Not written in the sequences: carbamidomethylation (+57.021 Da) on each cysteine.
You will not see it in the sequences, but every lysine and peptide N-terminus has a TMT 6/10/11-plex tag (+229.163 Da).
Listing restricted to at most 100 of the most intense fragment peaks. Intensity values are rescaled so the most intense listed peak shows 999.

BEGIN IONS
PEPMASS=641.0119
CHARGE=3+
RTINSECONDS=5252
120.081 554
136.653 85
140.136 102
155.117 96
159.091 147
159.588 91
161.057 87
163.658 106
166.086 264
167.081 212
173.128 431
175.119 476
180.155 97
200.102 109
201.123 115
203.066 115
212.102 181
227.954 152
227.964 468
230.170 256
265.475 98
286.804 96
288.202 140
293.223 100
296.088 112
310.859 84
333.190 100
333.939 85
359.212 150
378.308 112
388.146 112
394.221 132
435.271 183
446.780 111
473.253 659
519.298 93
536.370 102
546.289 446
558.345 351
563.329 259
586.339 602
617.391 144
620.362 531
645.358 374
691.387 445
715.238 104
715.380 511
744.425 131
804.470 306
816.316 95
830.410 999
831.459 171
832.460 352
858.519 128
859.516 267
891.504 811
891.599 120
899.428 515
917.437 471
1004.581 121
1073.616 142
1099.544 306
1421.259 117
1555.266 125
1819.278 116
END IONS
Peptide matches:
1. ENLEDSLSLQQFLR [firm]
Elemental formula: C81[13C]4H138N21[15N]O28
Intensity explained: 57%
Bond coverage: 13 of 13
Protein: Karst, isoform E (kst, A8JNJ6)
Position in protein: 3034-3047
Taxon: Drosophila melanogaster
Order not fixed by the main ion series: none
Fragment assignments: 120.081 imm. F; 173.128 internal SL-CO; 175.119 y1; 201.123 internal SL; 203.066 internal DS; 230.170 tag ion; 288.202 y2; 359.212 b1; 435.271 y3; 473.253 b2; 558.345 a3; 563.329 y4; 586.339 b3; 691.387 y5; 715.380 b4; 804.470 y6; 830.410 b5; 891.504 y7; 899.428 b6-H2O; 917.437 b6; 1004.581 y8; 1073.616 y9-H2O; 1099.544 b8-H2O

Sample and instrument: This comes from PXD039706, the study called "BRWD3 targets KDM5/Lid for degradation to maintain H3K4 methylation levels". Taxonomy: Drosophila melanogaster. Recorded for this sample: material: embryos; time: 18-24 h after egg laying; extract: anti-HA immunoprecipitation; mixed conditions: BRWD3-HA IP and Oregon-R control IP, 3 replicates each. The peptides result from digestion with trypsin. Acquisition: HCD on Orbitrap Fusion.